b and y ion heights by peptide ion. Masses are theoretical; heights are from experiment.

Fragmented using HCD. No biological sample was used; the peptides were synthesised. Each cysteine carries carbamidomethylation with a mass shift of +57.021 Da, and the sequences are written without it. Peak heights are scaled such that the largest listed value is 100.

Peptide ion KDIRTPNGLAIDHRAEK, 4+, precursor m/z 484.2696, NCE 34
Mz 147.11 Int 67 y1+,
Mz 214.12 Int 6 y5+++,
Mz 244.13 Int 8 b2+,
Mz 257.16 Int 3 b4++,
Mz 276.16 Int 6 y2+,
Mz 320.68 Int 100 y5++,
Mz 347.19 Int 3 y3+,
Mz 378.19 Int 8 y6++,
Mz 434.74 Int 11 y7++,
Mz 441.74 Int 8 b8++,
Mz 470.25 Int 17 y8++,
Mz 477.93 Int 6 b13+++,
Mz 498.29 Int 19 b9++,
Mz 503.29 Int 6 y4+,
Mz 526.80 Int 3 y9++,
Mz 533.80 Int 14 b10++,
Mz 564.32 Int 19 y15+++,
Mz 596.66 Int 14 b16+++,
Mz 602.66 Int 33 y16+++,
Mz 612.33 Int 11 y11++,
Mz 640.35 Int 33 y5+,
Mz 647.86 Int 8 b12++,
Mz 716.39 Int 6 b13++,
Mz 755.38 Int 25 y6+,
Mz 868.46 Int 14 y7+,
Mz 939.50 Int 11 y8+,
Mz 995.56 Int 3 b9+,
Mz 1066.60 Int 3 b10+

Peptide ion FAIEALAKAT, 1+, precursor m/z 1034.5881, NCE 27
Mz 219.11 Int 5 b2+,
Mz 319.20 Int 20 y3+,
Mz 332.20 Int 9 b3+,
Mz 390.23 Int 19 y4+,
Mz 461.24 Int 13 b4+,
Mz 503.32 Int 12 y5+,
Mz 532.28 Int 69 b5+,
Mz 574.36 Int 13 y6+,
Mz 645.36 Int 52 b6+,
Mz 703.40 Int 6 y7+,
Mz 716.40 Int 53 b7+,
Mz 816.48 Int 3 y8+,
Mz 844.49 Int 19 b8+,
Mz 887.52 Int 6 y9+,
Mz 915.53 Int 100 b9+

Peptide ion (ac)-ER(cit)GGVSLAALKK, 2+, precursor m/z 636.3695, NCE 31
Mz 147.11 Int 14 y1+,
Mz 275.21 Int 17 y2+,
Mz 329.15 Int 7 b2+,
Mz 386.17 Int 7 b3+,
Mz 388.29 Int 10 y3+,
Mz 415.28 Int 3 y8++,
Mz 443.19 Int 6 b4+,
Mz 443.79 Int 7 y9++,
Mz 459.33 Int 10 y4+,
Mz 472.30 Int 30 y10++,
Mz 530.37 Int 14 y5+,
Mz 550.84 Int 15 y11++,
Mz 629.29 Int 2 b6+,
Mz 643.45 Int 13 y6+,
Mz 730.48 Int 70 y7+,
Mz 813.41 Int 2 b8+,
Mz 829.55 Int 14 y8+,
Mz 886.57 Int 22 y9+,
Mz 943.59 Int 100 y10+,
Mz 1100.68 Int 2 y11+

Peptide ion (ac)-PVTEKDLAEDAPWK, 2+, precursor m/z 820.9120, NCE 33
Mz 147.11 Int 16 y1+,
Mz 239.14 Int 72 b2+,
Mz 333.19 Int 28 y2+,
Mz 340.19 Int 27 b3+,
Mz 430.24 Int 100 y3+,
Mz 448.74 Int 2 b8++,
Mz 469.23 Int 7 b4+,
Mz 501.28 Int 60 y4+,
Mz 513.26 Int 2 b9++,
Mz 570.77 Int 3 b10++,
Mz 586.80 Int 14 y10++,
Mz 616.31 Int 16 y5+,
Mz 651.32 Int 3 y11++,
Mz 701.85 Int 18 y12++,
Mz 712.35 Int 29 b6+,
Mz 745.35 Int 15 y6+,
Mz 816.39 Int 27 y7+,
Mz 825.44 Int 12 b7+,
Mz 896.47 Int 6 b8+,
Mz 929.47 Int 20 y8+,
Mz 1025.52 Int 3 b9+,
Mz 1044.50 Int 37 y9+,
Mz 1140.54 Int 11 b10+,
Mz 1172.59 Int 28 y10+,
Mz 1211.58 Int 8 b11+,
Mz 1301.64 Int 15 y11+,
Mz 1402.68 Int 18 y12+,
Mz 1501.75 Int 5 y13+